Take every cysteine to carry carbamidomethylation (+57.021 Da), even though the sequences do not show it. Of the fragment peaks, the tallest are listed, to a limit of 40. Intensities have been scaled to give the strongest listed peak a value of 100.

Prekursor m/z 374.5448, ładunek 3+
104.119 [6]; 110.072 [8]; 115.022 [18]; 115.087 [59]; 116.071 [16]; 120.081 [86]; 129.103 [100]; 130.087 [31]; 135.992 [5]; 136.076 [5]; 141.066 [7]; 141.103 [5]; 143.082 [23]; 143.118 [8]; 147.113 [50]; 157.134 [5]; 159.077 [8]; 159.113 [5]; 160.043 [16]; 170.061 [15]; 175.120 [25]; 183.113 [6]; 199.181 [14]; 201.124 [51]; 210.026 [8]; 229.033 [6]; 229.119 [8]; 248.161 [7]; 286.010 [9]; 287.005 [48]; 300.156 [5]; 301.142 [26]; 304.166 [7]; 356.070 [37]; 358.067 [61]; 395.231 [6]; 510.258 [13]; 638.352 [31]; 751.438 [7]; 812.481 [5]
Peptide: AADLIKDFTK
Match confidence: high, 99%
Other possibilities: none found
Modifications: none
Chemical formula: C51H84N12O16
Calculated monoisotopic mass: 1120.6128 Da
Precursor error: -0.2 ppm
Bond coverage: 7 of 9
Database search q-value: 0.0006
Organism: Mus musculus
Order not shown by the fragments: D3-L4
Peak identities: 147.113 -> y1, 248.161 -> y2, 395.231 -> y3, 510.258 -> y4, 638.352 -> y5, 751.438 -> y6, 143.082 -> b2, 129.103 -> y1-H2O, 130.087 -> y1-NH3, 116.071 -> y2-NH3++, 115.087 -> a2, 300.156 -> ADL internal, 120.081 -> immonium F

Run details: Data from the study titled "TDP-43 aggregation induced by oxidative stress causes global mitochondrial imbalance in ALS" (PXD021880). The sample was obtained from Mus musculus. Digest: trypsin. Acquired on Q Exactive HF. The software merged each recognised isotope cluster into one peak at charge 1.